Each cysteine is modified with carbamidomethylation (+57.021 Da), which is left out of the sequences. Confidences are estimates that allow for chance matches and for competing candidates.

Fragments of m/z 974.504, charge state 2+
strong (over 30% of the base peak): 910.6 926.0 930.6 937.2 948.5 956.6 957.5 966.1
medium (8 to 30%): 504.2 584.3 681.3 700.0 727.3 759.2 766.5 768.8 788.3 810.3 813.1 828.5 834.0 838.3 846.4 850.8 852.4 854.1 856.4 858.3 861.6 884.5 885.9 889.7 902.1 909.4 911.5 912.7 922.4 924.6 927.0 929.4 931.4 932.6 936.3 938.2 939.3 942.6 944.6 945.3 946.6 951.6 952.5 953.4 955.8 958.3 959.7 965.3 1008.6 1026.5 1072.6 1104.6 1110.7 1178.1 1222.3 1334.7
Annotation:
- 727.3: y7
- 759.2: b6
- 854.1: y15++
- 856.4: y8
- 910.6: y16++
- 922.4: b7
- 1008.6: y10-H2O
- 1026.5: y10
- 1334.7: b11
Proposed sequence: KLENCNYAVELGKNPAK, probability 99%
Calculated monoisotopic mass: 1946.9884 Da; Observed mass: 1946.993 Da; Stretches of unproven order: E3-N6, A8-V9, G12-K17

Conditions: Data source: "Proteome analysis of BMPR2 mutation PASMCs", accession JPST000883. Taxon: Mus musculus. The sample: material: pulmonary artery smooth muscle cells; treatment: hypoxia. The digest was prepared with trypsin. For these measurements the instrument was Orbitrap Fusion ETD. The fragment scans are low resolution (about ±0.5 m/z).